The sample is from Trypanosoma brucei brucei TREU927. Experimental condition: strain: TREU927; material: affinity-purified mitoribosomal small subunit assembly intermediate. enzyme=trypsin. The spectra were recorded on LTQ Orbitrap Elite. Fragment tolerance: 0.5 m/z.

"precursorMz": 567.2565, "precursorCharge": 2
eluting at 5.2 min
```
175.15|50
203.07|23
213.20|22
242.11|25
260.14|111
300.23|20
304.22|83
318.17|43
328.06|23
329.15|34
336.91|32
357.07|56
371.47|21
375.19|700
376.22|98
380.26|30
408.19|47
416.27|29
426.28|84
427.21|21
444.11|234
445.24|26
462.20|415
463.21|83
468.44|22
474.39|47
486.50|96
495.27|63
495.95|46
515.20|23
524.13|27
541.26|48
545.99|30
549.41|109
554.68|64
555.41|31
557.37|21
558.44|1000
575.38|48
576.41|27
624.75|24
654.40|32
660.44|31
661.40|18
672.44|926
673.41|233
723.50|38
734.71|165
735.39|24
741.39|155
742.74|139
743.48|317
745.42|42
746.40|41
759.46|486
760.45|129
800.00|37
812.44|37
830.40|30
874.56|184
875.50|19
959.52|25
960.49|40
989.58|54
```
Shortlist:
1. SGDDSPTVAER | firm, 99%
PTMs: none | Molecular formula: C44H72N14O21 | Calculated mass: 1132.4996 Da | Intensity explained: 75% | From protein: DUF4460 domain-containing protein (Tb09.160.1280, Q38FQ8) | Position in protein: 530-540 | Observed mass: 1132.498 Da
Annotated peaks:
```
175.15|50 "y1"
203.07|23 "?"
213.20|22 "?"
242.11|25 "b3-H2O"
260.14|111 "b3"
300.23|20 "?"
304.22|83 "y2"
318.17|43 "?"
328.06|23 "?"
329.15|34 "?"
336.91|32 "?"
357.07|56 "b4-H2O"
371.47|21 "?"
375.19|700 "b4 or y3"
376.22|98 "?"
380.26|30 "?"
408.19|47 "?"
416.27|29 "?"
426.28|84 "?"
427.21|21 "?"
444.11|234 "b5-H2O"
445.24|26 "b5-H2O isotope"
462.20|415 "b5"
463.21|83 "b5 isotope"
468.44|22 "?"
474.39|47 "y4"
486.50|96 "y9-H2O++"
495.27|63 "y9++"
495.95|46 "?"
515.20|23 "?"
524.13|27 "?"
541.26|48 "b6-H2O"
545.99|30 "?"
549.41|109 "?"
554.68|64 "?"
555.41|31 "?"
557.37|21 "y5-H2O"
558.44|1000 "p-H2O++"
575.38|48 "y5"
576.41|27 "?"
624.75|24 "?"
654.40|32 "y6-H2O"
660.44|31 "b7"
661.40|18 "?"
672.44|926 "y6"
673.41|233 "y6 isotope"
723.50|38 "?"
734.71|165 "?"
735.39|24 "?"
741.39|155 "b8-H2O"
742.74|139 "?"
743.48|317 "?"
745.42|42 "?"
746.40|41 "?"
759.46|486 "y7"
760.45|129 "y7 isotope"
800.00|37 "?"
812.44|37 "b9-H2O"
830.40|30 "b9"
874.56|184 "y8"
875.50|19 "y8 isotope"
959.52|25 "b10"
960.49|40 "?"
989.58|54 "y9"
```